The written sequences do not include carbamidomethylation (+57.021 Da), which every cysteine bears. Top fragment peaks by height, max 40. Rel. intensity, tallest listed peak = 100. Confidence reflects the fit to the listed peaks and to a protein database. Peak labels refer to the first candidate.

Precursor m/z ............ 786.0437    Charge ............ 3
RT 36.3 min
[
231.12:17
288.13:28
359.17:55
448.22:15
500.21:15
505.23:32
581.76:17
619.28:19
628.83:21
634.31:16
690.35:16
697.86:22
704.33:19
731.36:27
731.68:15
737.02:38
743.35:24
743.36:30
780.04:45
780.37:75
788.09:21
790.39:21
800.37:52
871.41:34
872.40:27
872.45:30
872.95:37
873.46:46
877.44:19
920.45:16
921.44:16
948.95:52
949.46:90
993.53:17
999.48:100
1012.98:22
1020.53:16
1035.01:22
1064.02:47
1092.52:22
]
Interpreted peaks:
448.22,y3 +DWK
1020.53,y8
628.83,y10++ +HV
920.45,y15++
948.95,y16++ +G
999.48,y17++ +T
1035.01,y18++ +A
231.12,b2 +(+26)-FG
288.13,b3 +G
359.17,b4 +A
619.28,b12++
704.33,b14++ +VA
780.04,precursor-H2O+++
780.37,precursor-NH3+++
949.46,y16++ 13C
Putative IDs:
#1 (+26)-FGGATGNFNAHHVAYPQIDWK: high, 85%
Share of listed intensity explained: 47%
Bonds covered: 10 of 20
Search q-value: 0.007
Protein: Adenylosuccinate lyase (purB, A0A1G5I344)
Residues: 206-226

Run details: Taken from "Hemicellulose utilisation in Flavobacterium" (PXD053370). The sample was sourced from Flavobacterium sp. F52. The sample: strain: DSM2064 (UW101); material: whole cells; medium: minimal A medium with glucose. Digestion protease: trypsin. Instrument for these spectra: Orbitrap Fusion.